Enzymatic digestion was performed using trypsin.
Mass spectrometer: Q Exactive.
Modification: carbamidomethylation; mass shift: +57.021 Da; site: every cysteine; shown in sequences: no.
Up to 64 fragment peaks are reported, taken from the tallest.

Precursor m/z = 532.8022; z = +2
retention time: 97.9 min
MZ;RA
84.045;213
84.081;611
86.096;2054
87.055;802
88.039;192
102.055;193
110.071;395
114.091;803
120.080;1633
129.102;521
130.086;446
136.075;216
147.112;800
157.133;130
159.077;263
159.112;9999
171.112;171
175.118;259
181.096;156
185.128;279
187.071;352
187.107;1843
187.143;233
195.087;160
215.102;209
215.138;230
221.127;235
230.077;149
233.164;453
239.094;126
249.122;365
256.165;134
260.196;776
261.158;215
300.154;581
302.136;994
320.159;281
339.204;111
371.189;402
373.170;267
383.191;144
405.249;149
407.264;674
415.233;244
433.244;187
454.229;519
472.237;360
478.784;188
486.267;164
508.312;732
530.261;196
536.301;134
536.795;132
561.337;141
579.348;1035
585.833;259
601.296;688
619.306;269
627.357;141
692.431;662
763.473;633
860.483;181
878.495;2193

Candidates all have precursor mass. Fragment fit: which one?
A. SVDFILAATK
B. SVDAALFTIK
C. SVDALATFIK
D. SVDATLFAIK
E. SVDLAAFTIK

Option: C; peptide: SVDALATFIK.

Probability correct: 0.99
Assigned peaks: 84.081 (imm(K-NH3)), 86.096 (imm(L/I)), 88.039 (imm(D)), 120.080 (imm(F)), 129.102 (y1-H2O), 130.086 (y1-NH3), 147.112 (y1), 157.133 (internal AL-CO), 159.077 (internal DA-CO), 159.112 (a2), 185.128 (internal AL), 187.071 (internal DA), 187.107 (b2), 215.102 (internal VD), 221.127 (internal TF-CO), 233.164 (internal FI-CO), 249.122 (internal TF), 256.165 (internal ALA), 260.196 (y2), 261.158 (internal FI), 300.154 (internal DAL), 302.136 (b3), 320.159 (internal ATF), 371.189 (internal DALA), 373.170 (b4), 407.264 (y3), 433.244 (internal LATF), 508.312 (y4), 561.337 (y5-H2O), 579.348 (y5), 692.431 (y6), 763.473 (y7), 860.483 (y8-H2O), 878.495 (y8)